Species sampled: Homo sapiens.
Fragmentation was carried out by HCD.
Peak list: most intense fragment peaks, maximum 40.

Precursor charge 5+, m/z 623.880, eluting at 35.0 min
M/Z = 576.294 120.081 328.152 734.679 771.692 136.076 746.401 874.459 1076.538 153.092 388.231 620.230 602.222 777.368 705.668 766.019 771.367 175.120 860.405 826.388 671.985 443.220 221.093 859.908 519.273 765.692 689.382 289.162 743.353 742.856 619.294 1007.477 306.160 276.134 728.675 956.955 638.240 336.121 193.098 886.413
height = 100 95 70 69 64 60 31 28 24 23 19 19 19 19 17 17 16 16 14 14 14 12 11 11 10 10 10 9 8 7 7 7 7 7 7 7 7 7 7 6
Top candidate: YGDGGSTFQSTTGHC[Carbamidomethyl]VHM[Oxidation]RGLPYRATEN (0.60) / something else (0.40)
Neutral mass: 3114.364 Da
Fragment assignments:
  120.08 immonium F
  136.08 immonium Y
  193.10 a(2)
  221.09 b(2)
  336.12 b(3)
  620.23 b(7)-H2O
  638.24 b(7)
  860.41 y(14)^2